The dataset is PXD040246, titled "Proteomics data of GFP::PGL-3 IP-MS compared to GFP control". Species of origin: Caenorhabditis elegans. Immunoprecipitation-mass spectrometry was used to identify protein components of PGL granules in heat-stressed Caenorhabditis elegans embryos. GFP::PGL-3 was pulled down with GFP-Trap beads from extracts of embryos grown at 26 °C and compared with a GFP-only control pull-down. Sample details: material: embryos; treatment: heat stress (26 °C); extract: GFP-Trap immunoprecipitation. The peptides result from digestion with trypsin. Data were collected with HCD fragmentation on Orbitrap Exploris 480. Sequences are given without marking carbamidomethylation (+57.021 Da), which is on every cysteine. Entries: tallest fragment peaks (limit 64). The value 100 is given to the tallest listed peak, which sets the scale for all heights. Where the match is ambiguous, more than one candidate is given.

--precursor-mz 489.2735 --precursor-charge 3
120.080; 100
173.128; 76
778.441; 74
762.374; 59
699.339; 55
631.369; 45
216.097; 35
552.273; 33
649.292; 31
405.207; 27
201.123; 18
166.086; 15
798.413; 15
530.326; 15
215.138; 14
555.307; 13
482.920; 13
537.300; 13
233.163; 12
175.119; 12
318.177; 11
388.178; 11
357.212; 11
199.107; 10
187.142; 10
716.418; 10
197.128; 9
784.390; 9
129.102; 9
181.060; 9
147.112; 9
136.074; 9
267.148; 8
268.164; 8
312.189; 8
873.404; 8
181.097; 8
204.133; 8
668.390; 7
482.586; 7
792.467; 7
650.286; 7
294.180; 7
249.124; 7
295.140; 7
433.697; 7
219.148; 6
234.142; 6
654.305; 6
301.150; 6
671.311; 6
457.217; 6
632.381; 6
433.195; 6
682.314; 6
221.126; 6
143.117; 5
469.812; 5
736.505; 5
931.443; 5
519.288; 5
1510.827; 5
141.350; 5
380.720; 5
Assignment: ITAAPTLVFFSNGK - 99%
Mods: none; Chemical formula: C69H108N16O19; Precursor error: +0.7 ppm; Matched intensity: 39%; Backbone bonds with an ion: 10 of 13; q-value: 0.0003; Taxon: Caenorhabditis elegans; Neutral mass: 1464.799 Da; Residues whose order the peaks leave open: I1-T2, P5-T6
Ions assigned:
120.080; 100 (immonium F)
173.128; 76 (?)
778.441; 74 (?)
762.374; 59 (?)
699.339; 55 (y6)
631.369; 45 (?)
216.097; 35 (?)
552.273; 33 (y5)
649.292; 31 (?)
405.207; 27 (y4)
201.123; 18 (?)
166.086; 15 (?)
798.413; 15 (y7)
530.326; 15 (?)
215.138; 14 (b2)
555.307; 13 (b6)
482.920; 13 (?)
537.300; 13 (b6-H2O)
233.163; 12 (?)
175.119; 12 (?)
318.177; 11 (y3)
388.178; 11 (y4-NH3)
357.212; 11 (b4)
199.107; 10 (?)
187.142; 10 (a2)
716.418; 10 (?)
197.128; 9 (b2-H2O)
784.390; 9 (?)
129.102; 9 (y1-H2O)
181.060; 9 (?)
147.112; 9 (y1)
136.074; 9 (?)
267.148; 8 (?)
268.164; 8 (b3-H2O)
312.189; 8 (internal PTL)
873.404; 8 (?)
181.097; 8 (?)
204.133; 8 (y2)
668.390; 7 (b7)
482.586; 7 (?)
792.467; 7 (?)
650.286; 7 (?)
294.180; 7 (internal PTL-H2O)
249.124; 7 (?)
295.140; 7 (?)
433.697; 7 (?)
219.148; 6 (?)
234.142; 6 (?)
654.305; 6 (?)
301.150; 6 (y3-NH3)
671.311; 6 (?)
457.217; 6 (?)
632.381; 6 (?)
433.195; 6 (?)
682.314; 6 (y6-NH3)
221.126; 6 (?)
143.117; 5 (?)
469.812; 5 (?)
736.505; 5 (?)
931.443; 5 (?)
519.288; 5 (?)
1510.827; 5 (?)
141.350; 5 (?)
380.720; 5 (?)